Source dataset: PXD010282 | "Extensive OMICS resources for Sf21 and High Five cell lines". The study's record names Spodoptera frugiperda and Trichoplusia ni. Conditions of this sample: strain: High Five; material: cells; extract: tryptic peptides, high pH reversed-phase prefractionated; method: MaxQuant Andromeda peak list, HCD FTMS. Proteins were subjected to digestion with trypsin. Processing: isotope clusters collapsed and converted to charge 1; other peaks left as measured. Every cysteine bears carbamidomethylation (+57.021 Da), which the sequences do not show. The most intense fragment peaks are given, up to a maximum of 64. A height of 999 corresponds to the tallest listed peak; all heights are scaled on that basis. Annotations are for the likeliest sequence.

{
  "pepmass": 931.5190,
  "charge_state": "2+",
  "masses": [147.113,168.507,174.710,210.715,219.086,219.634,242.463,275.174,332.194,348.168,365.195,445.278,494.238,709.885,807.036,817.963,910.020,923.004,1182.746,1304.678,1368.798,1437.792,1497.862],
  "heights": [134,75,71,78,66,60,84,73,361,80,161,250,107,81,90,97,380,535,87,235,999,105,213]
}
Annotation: 147.11 y1; 275.17 y3; 332.19 y4; 445.28 y5; 1368.80 y13; 1497.86 y14; 817.96 y15^2; 365.20 b3; 494.24 b4; 1304.68 b11; 923.00 p-NH3^2
Match: (carb)-ALHEPERPFLAILGGAK (80%); else something unlisted (20%)
Neutral mass: 1861.023 Da